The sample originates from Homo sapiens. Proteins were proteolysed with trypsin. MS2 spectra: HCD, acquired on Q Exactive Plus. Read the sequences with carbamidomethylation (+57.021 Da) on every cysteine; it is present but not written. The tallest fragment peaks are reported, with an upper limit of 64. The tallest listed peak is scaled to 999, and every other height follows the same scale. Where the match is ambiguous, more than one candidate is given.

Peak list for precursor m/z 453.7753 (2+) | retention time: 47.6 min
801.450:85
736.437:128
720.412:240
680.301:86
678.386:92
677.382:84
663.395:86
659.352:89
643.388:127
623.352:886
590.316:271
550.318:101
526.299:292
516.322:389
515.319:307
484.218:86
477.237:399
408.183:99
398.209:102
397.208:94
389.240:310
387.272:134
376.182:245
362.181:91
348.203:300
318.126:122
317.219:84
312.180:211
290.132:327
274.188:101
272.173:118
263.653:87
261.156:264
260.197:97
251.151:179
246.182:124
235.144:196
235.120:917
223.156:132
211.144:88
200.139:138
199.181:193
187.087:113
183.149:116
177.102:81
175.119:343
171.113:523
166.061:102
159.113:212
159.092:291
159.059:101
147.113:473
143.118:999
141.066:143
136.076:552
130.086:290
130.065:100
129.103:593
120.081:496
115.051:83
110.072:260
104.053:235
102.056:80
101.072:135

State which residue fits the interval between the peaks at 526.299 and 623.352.
The peaks are 97.053 apart, matching proline (P) with residue mass 97.053.

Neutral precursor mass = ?
Taking the proton mass 1.00728 off the m/z and then multiplying by 2 gives 905.536 Da.

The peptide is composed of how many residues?
Length: 8 residues.

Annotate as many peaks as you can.
147.113 (y1 +K); 389.240 (y3 +IE); 526.299 (y4 +H); 263.653 (y4^2); 623.352 (y5 +P); 312.180 (y5^2); 736.437 (y6 +L); 171.113 (b2 +GL); 129.103 (y1-H2O); 130.086 (y1-NH3); 143.118 (a2); 348.203 (int LPH); 102.056 (immonium E); 110.072 (immonium H)

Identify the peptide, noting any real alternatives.
  GLLPHIEK (good)

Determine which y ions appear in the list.
y1, y3, y4, y5 and y6.